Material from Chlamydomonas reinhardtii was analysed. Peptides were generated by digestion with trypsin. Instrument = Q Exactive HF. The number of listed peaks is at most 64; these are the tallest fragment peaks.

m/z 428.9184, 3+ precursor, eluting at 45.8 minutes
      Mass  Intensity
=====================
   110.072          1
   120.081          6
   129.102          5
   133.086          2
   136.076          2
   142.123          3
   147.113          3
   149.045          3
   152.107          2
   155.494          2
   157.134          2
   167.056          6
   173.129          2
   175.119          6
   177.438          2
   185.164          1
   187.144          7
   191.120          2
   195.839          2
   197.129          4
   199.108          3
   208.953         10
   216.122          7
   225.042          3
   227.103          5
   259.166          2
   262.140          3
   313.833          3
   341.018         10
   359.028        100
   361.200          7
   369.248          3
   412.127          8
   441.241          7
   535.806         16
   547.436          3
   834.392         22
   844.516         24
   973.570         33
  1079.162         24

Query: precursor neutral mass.
Subtract 1.00728 from the m/z and multiply the result by 3: 1283.733 Da.

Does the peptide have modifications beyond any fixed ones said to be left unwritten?
No, none to report.

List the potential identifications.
{"LTPELKDLLDK": 0.99}

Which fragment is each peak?
- 147.113: y1
- 262.140: y2
- 844.516: y7
- 973.570: y8
- 535.806: y9^2
- 441.241: b4
- 129.102: y1-H2O
- 197.129: b2-H2O
- 187.144: a2